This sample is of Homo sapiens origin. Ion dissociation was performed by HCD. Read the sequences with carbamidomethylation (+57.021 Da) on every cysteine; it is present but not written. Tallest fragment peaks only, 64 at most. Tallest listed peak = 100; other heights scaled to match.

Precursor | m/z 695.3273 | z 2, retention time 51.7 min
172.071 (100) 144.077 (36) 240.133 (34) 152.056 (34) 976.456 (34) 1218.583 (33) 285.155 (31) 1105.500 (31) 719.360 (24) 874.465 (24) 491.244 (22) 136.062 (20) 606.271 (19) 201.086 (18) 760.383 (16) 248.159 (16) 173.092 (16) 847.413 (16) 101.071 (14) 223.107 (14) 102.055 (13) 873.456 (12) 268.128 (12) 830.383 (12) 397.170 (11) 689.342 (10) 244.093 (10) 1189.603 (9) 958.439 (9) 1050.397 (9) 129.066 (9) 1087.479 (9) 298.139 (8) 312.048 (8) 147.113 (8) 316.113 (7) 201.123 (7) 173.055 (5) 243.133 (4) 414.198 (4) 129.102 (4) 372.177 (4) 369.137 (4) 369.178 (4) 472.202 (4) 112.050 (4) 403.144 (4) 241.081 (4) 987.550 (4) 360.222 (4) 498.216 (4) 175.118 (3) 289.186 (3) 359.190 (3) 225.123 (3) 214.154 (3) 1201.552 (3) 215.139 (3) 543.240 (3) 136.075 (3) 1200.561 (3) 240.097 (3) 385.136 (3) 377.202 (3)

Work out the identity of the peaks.
147.113: y1 +K; 248.159: y2 +T; 377.202: y3 +E; 491.244: y4 +N; 606.271: y5 +D; 719.360: y6 +L; 847.413: y7 +Q; 976.456: y8 +E; 1105.500: y9 +E; 1218.583: y10 +L; 172.071: b1 +[+43.0058]-Q; 285.155: b2 +L; 414.198: b3 +E; 543.240: b4 +E; 129.102: y1-H2O; 359.190: y3-H2O; 830.383: y7-NH3; 958.439: y8-H2O; 1087.479: y9-H2O; 1200.561: y10-H2O; 1201.552: y10-NH3; 268.128: b2-NH3; 397.170: b3-NH3; 144.077: a1; 215.139: internal LE-CO; 225.123: internal LE-H2O; 243.133: internal LE; 244.093: internal NE; 372.177: internal LEE; 472.202: internal LDNE; 101.071: immonium Q; 102.055: immonium E

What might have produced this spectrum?
[+43.0058]-QLEEQLDNETK [99%]